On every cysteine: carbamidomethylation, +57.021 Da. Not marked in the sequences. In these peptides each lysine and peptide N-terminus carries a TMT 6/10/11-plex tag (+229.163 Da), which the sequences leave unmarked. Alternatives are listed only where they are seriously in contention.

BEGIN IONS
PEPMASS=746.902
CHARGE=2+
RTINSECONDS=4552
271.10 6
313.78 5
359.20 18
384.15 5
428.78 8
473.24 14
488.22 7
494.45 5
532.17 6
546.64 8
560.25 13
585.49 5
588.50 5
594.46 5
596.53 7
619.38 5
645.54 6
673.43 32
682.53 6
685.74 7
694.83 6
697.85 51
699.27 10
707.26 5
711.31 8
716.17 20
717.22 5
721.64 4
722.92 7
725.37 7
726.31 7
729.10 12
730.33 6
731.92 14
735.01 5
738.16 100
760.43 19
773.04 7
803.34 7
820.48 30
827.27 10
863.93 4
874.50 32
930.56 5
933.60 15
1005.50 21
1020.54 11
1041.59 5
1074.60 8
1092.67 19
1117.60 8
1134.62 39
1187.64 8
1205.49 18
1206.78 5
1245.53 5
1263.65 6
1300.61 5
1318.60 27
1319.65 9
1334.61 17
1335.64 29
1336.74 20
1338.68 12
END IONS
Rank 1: ENSISNMSLLR
Match confidence: 0.99
PTMs: only the fixed ones; Calculated monoisotopic mass: 1491.7918 Da; Bond coverage: 10 of 10; Organism: Homo sapiens; Stretches of unproven order: none
Identified fragments: 738.16 [prec-H2O++]; 1134.62 [y10]; 673.43 [b4]; 874.50 [b6]; 820.48 [y7]; 1318.60 [b10]; 1005.50 [b7]; 1092.67 [b8]; 760.43 [b5]; 359.20 [b1]; 1205.49 [b9]; 933.60 [y8]; 473.24 [b2]; 560.25 [b3]; 1020.54 [y9]; 1319.65 [b10 M+1]; 1074.60 [b8-H2O]; 1187.64 [b9-H2O]; 1117.60 [y10-NH3]; 488.22 [y4]; 803.34 [y7-NH3]; 645.54 [a4]; 271.10 [y2-NH3]; 1300.61 [b10-H2O]; 619.38 [y5]

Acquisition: Source species: Homo sapiens. Sample details: fraction: 2. The digest was prepared with trypsin. Precursors were fragmented using CID; instrument: Orbitrap Fusion Lumos. Fragment tolerance: 0.5 m/z.